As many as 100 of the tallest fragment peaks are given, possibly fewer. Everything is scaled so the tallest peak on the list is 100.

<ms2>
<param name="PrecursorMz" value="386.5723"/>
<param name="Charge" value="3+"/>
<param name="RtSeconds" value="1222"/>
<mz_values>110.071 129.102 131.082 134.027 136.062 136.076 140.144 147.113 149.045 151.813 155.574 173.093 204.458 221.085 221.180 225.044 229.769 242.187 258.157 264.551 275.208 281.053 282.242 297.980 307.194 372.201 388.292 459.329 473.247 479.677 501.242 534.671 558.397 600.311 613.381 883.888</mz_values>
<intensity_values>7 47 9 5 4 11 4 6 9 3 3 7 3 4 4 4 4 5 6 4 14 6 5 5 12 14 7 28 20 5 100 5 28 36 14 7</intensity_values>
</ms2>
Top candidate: RTNEVVAIKK 0.99
PTMs: none
Chemical formula: C50H92N16O15
Error: +2.0 ppm
Intensity explained: 68%
Backbone bonds with an ion: 8 of 9
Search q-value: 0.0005
Source protein: Serine/threonine-protein kinase TAO1 (TAOK1, Q7L7X3)
Location: 49-58
Organism: Homo sapiens
Precursor neutral mass: 1156.695 Da
Stretches of unproven order: R1-T2
Assigned peaks:
129.10 → y1-H2O
147.11 → y1
242.19 → internal IK
258.16 → b2
275.21 → y2
372.20 → b3
388.29 → y3
459.33 → y4
473.25 → a4
501.24 → b4
558.40 → y5
600.31 → b5

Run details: Sample source (organism): Homo sapiens. Note that the peptides were measured with no protease digestion. MS/MS acquired on Orbitrap Ascend.